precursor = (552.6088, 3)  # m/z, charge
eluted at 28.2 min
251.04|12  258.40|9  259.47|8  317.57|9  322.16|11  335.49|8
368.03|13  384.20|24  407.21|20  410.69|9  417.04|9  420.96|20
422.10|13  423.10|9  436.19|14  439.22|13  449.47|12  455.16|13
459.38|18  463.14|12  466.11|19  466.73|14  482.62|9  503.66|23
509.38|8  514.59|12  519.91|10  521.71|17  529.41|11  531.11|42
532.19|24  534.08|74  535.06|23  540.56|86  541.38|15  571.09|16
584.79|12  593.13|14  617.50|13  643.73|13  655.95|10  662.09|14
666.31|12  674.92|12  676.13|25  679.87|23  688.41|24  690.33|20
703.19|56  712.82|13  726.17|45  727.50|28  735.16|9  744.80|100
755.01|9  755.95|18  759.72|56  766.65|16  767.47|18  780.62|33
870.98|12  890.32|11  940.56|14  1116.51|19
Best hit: HLTSTWYSEFKEK
Est. probability: 0.99
Modified residues: none; Molecular formula: C77H110N18O23; Error: +3.3 ppm; Matched intensity: 20%; Bonds covered: 6 of 12; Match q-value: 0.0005; From protein: Glycosyl transferase family 1 (C8U37_10243, A0A2T5IQ76); Observed mass: 1654.805 Da; Stretches of unproven order: T3-S4, S8-K13
Identified fragments:
703.19: y11^2
759.72: y12^2
726.17: b6
384.20: y6^2
1116.51: y8
466.11: y7^2
767.47: y6
439.22: b4
251.04: b2

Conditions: The sample derives from Trichococcus patagoniensis. Experimental condition: strain: DSM 18806T; material: cells; treatment: growth at 30 °C; extract: French press lysate, in-gel tryptic digest; fraction: gel slice b. Peptides were produced with trypsin as the protease. Instrument = LTQ Orbitrap; fragmentation = CID. MS2 resolution: low (0.5 m/z tolerance).